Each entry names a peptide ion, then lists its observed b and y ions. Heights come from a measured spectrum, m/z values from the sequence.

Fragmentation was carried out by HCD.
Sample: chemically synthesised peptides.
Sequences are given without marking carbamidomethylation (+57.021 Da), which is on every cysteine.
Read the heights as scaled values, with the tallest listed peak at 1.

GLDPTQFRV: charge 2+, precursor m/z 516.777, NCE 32
(118.086,0.04) = y1;(171.113,0.34) = b2;(274.187,0.03) = y2;(286.140,0.12) = b3;(325.685,0.02) = y5++;(374.211,0.45) = y6++;(421.256,0.13) = y3;(431.725,0.06) = y7++;(549.314,0.19) = y4;(650.362,0.28) = y5
(747.415,1.00) = y6;(862.442,0.28) = y7

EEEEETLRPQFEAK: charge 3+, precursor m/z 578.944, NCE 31
(147.113,0.35) = y1;(218.150,0.48) = y2;(259.092,0.38) = b2;(347.193,0.04) = y3;(360.190,0.04) = y6++;(438.240,0.19) = y7++;(494.261,0.06) = y4;(494.782,0.34) = y8++;(545.306,1.00) = y9++;(557.257,0.05) = b9++
(609.828,0.82) = y10++;(621.286,0.04) = b10++;(674.349,0.81) = y11++;(719.372,0.26) = y6;(738.870,0.72) = y12++;(803.391,0.13) = y13++;(1241.564,0.04) = b10

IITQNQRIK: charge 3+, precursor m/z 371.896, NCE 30
(147.113,0.12) = y1;(227.175,0.07) = b2;(260.197,0.04) = y2;(329.703,0.03) = y5++;(393.733,0.13) = y6++;(416.298,0.08) = y3;(444.257,1.00) = y7++;(500.799,0.40) = y8++;(544.357,0.16) = y4;(658.399,0.77) = y5
(786.458,0.24) = y6;(854.484,0.01) = b7;(887.506,0.17) = y7

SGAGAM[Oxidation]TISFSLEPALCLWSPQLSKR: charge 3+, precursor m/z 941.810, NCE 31
(145.061,0.10) = b2;(175.119,0.23) = y1;(216.098,0.12) = b3;(273.119,0.14) = b4;(303.214,0.09) = y2;(316.198,0.02) = y5++;(344.156,0.28) = b5;(364.724,0.12) = y6++;(390.246,0.18) = y3;(408.240,0.12) = y7++
(491.192,0.12) = b6;(501.280,0.08) = y8++;(503.330,0.08) = y4;(557.822,0.07) = y9++;(592.240,0.12) = b7;(637.837,0.14) = y10++;(694.379,0.10) = y11++;(705.324,0.17) = b8;(728.441,0.84) = y6;(729.898,0.08) = y12++
(778.424,1.00) = y13++;(792.356,0.06) = b9;(815.473,0.90) = y7;(842.946,0.13) = y14++;(899.488,0.08) = y15++;(939.424,0.06) = b10;(943.004,0.22) = y16++;(1001.553,0.84) = y8;(1016.538,0.20) = y17++;(1026.456,0.04) = b11
(1060.054,0.50) = y18++;(1114.637,0.33) = y9;(1116.596,0.19) = y19++;(1139.540,0.03) = b12;(1167.120,0.18) = y20++;(1240.637,0.10) = y21++;(1268.583,0.19) = b13;(1274.667,0.45) = y10;(1387.751,0.16) = y11;(1436.673,0.04) = b15
(1458.789,0.11) = y12;(1555.841,0.67) = y13;(1684.884,0.08) = y14

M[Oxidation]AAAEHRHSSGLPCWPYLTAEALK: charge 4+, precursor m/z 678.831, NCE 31
(147.113,0.14) = y1;(219.080,0.08) = b2;(260.197,0.05) = y2;(290.117,0.03) = b3;(331.234,0.05) = y3;(361.154,0.03) = b4;(422.200,0.06) = b12+++;(460.277,0.05) = y4;(503.284,0.56) = y9++;(531.314,0.09) = y5
(569.921,0.03) = b15+++;(576.254,0.11) = b11++;(596.324,0.05) = y10++;(602.272,0.03) = b16+++;(632.361,0.31) = y6;(632.796,0.88) = b12++;(676.339,0.18) = y11++;(681.323,0.12) = b13++;(745.445,0.42) = y7;(761.338,1.00) = b14++
(854.378,0.28) = b15++;(908.509,0.27) = y8;(1005.562,0.79) = y9;(1191.641,0.04) = y10;(1264.585,0.08) = b12

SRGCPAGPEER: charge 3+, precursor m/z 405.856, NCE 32
(175.119,0.28) = y1;(217.106,0.13) = y3++;(231.100,0.11) = b4++;(265.632,0.40) = y4++;(279.626,0.23) = b5++;(294.143,0.05) = y5++;(304.162,0.19) = y2;(315.145,0.07) = b6++;(329.661,0.03) = y6++;(343.656,0.03) = b7++
(433.204,0.42) = y3;(461.193,1.00) = b4;(530.257,0.48) = y4;(587.278,0.94) = y5;(629.282,0.06) = b6;(658.315,0.17) = y6;(686.304,0.10) = b7;(755.368,0.03) = y7

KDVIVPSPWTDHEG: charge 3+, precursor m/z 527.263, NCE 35
(205.082,0.02) = y2;(244.129,0.18) = b2;(326.705,0.02) = b6++;(342.141,0.31) = y3;(343.198,0.59) = b3;(421.177,0.49) = y7++;(456.282,0.34) = b4;(457.168,0.11) = y4;(513.220,0.05) = y9++;(555.350,1.00) = b5
(558.215,0.42) = y5;(739.435,0.19) = b7;(744.295,0.34) = y6;(841.348,0.40) = y7;(928.380,0.08) = y8;(1025.432,0.05) = y9

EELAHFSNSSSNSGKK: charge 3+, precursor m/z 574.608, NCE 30
(147.113,0.15) = y1;(259.092,0.28) = b2;(267.156,0.05) = y5++;(275.208,0.04) = y2;(310.672,0.14) = y6++;(332.229,0.11) = y3;(372.177,0.06) = b3;(397.704,0.23) = y8++;(419.261,0.26) = y4;(443.214,0.04) = b4
(454.725,0.05) = y9++;(464.712,0.01) = b8++;(498.241,0.07) = y10++;(508.228,0.03) = b9++;(533.304,0.39) = y5;(571.775,0.17) = y11++;(580.273,0.07) = b5;(620.336,1.00) = y6;(640.305,0.62) = y12++;(675.823,0.43) = y13++
(707.368,0.68) = y7;(727.341,0.03) = b6;(732.365,0.70) = y14++;(788.355,0.08) = b15++;(794.400,0.37) = y8;(796.887,0.14) = y15++;(814.373,0.04) = b7;(908.443,0.11) = y9;(928.416,0.06) = b8;(995.475,0.12) = y10
(1015.448,0.03) = b9;(1142.544,0.12) = y11

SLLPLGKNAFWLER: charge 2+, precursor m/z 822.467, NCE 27
(175.119,0.03) = y1;(201.123,0.19) = b2;(304.162,0.01) = y2;(314.207,0.06) = b3;(411.260,0.03) = b4;(417.246,0.01) = y3;(524.344,0.01) = b5;(532.288,0.01) = y8++;(560.799,0.03) = y9++;(581.366,0.01) = b6
(603.325,0.02) = y4;(617.341,0.02) = y10++;(665.867,1.00) = y11++;(722.409,0.20) = y12++;(750.393,0.02) = y5;(778.951,0.01) = y13++;(821.430,0.03) = y6;(894.541,0.01) = b9;(935.473,0.09) = y7;(1041.609,0.01) = b10
(1063.568,0.03) = y8;(1120.590,0.11) = y9;(1233.674,0.03) = y10;(1330.727,0.29) = y11;(1443.811,0.01) = y12;(1469.815,0.01) = b13

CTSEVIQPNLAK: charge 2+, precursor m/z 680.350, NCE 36
(147.113,0.07) = y1;(218.150,0.10) = y2;(262.086,0.28) = b2;(331.234,0.10) = y3;(349.118,0.07) = b3;(445.277,0.07) = y4;(478.160,0.11) = b4;(542.330,1.00) = y5;(577.229,0.06) = b5;(670.388,0.08) = y6
(783.472,0.22) = y7;(882.541,0.14) = y8;(1011.583,0.06) = y9;(1098.615,0.16) = y10

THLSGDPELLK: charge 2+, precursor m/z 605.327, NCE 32
(147.113,0.14) = y1;(239.114,1.00) = b2;(260.197,0.10) = y2;(352.198,0.36) = b3;(354.669,0.01) = b7++;(373.281,0.08) = y3;(419.190,0.02) = b8++;(439.230,0.04) = b4;(475.733,0.01) = b9++;(496.251,0.01) = b5
(502.324,0.01) = y4;(554.803,0.16) = y10++;(599.376,0.52) = y5;(611.278,0.20) = b6;(708.331,0.01) = b7;(771.425,0.06) = y7;(837.374,0.08) = b8;(858.457,0.28) = y8;(950.458,0.08) = b9;(971.541,0.36) = y9
(1063.542,0.02) = b10

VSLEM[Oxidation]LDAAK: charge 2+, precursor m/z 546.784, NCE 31
(147.113,0.49) = y1;(187.108,0.65) = b2;(218.150,0.11) = y2;(289.187,0.20) = y3;(397.192,0.13) = y7++;(404.214,0.30) = y4;(453.734,0.72) = y8++;(497.250,0.16) = y9++;(517.298,0.34) = y5;(664.333,0.52) = y6
(793.376,1.00) = y7;(906.460,0.70) = y8;(993.492,0.79) = y9

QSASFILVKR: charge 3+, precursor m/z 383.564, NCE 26
(175.119,0.15) = y1;(201.645,0.04) = y3++;(216.098,0.02) = b2;(258.187,0.17) = y4++;(287.135,0.01) = b3;(303.214,0.18) = y2;(314.729,0.20) = y5++;(374.167,0.01) = b4;(388.263,0.30) = y6++;(402.282,0.55) = y3
(431.779,0.66) = y7++;(467.298,0.30) = y8++;(487.787,0.01) = b9++;(510.814,0.11) = y9++;(515.366,1.00) = y4;(521.235,0.01) = b5;(628.450,0.34) = y5;(775.519,0.08) = y6;(862.551,0.05) = y7